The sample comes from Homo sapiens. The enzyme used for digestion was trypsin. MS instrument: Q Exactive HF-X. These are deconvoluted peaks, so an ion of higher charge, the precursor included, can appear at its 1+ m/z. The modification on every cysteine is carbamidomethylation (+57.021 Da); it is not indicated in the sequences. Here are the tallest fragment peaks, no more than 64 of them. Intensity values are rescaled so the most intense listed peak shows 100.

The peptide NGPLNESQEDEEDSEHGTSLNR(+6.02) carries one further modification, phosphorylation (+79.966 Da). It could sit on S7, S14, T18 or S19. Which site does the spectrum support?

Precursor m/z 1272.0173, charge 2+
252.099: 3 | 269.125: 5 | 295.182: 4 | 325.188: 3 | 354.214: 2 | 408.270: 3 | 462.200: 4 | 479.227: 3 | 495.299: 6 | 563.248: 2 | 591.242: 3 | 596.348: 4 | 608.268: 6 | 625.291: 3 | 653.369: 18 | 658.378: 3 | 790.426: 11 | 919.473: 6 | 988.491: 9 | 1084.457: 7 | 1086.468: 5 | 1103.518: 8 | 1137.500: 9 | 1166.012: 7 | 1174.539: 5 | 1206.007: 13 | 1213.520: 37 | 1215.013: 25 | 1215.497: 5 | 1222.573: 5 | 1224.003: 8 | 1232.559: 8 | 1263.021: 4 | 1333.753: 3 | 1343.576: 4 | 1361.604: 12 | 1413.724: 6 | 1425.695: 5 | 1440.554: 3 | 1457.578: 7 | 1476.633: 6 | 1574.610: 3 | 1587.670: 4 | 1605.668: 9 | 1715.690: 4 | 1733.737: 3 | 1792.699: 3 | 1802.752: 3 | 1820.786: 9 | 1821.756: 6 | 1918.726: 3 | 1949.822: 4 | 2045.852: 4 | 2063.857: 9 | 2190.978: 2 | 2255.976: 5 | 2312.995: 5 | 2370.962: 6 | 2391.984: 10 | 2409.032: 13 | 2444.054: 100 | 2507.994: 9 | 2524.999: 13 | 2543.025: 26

S14 is the modified position, so the peptide reads NGPLNESQEDEEDS(+79.97)EHGTSLNR(+6.02). y6+ at 653.369, y7+ at 790.426 and y8+ at 919.473 will fit S14 but will not fit T18. Localization to S14 is in line with y4+ at 495.299, y6+ at 653.369 and y7+ at 790.426; localization to S19 is not. A fit to b10+ at 1084.457, y9+ at 1086.468 and b13+ at 1457.578 is obtained with S14 and not with S7.

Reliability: very strong
Fragment assignments:
- b3-NH3+, 252.099
- b3+, 269.125
- y2+, 295.182
- internal-PLN, 325.188
- y3+, 408.270
- b5-NH3+, 479.227
- y4+, 495.299
- y5+, 596.348
- b6-NH3+, 608.268
- b6+, 625.291
- y6+, 653.369
- y7+, 790.426
- y8+, 919.473
- y9-H3PO4+, 988.491
- b10+, 1084.457
- y9+, 1086.468
- y10-H3PO4+, 1103.518
- y20-H3PO4++, 1137.500
- y21-H3PO4++, 1166.012
- y21-H2O++, 1206.007
- y11-H3PO4+, 1232.559
- prec-H2O++, 1263.021
- y12-H3PO4+, 1361.604
- b13-NH3+, 1440.554
- b13+, 1457.578
- y13-H3PO4+, 1476.633
- y13+, 1574.610
- y14-H3PO4+, 1605.668
- y15-H3PO4+, 1733.737
- b16-H3PO4+, 1792.699
- y16-H3PO4+, 1820.786
- y16+, 1918.726
- y17-H3PO4+, 1949.822
- y18-H3PO4+, 2063.857
- prec+, 2543.025